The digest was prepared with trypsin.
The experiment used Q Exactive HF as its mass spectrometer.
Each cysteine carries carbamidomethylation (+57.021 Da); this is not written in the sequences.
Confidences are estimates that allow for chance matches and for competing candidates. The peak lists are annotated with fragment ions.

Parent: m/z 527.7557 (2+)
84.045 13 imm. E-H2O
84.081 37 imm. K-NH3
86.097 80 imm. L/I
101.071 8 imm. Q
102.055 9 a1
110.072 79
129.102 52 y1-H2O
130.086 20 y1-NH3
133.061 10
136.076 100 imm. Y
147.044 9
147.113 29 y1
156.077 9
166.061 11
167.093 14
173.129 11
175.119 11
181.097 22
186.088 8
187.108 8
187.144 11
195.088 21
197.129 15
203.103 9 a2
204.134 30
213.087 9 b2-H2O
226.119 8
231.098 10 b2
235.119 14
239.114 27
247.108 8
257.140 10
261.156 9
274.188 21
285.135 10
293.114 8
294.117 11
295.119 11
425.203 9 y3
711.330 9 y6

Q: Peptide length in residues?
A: Residues: 9.

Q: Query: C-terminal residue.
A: K = lysine.

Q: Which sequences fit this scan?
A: ETLTGQYDK
Certainty: firm, 98%

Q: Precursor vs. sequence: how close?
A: Calc. m/z 527.7562, error -1.0 ppm.

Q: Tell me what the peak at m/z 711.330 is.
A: At m/z 711.330 the ion is y6, which denotes the last 6 residues (TGQYDK), charge 1+.

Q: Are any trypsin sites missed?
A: It has none.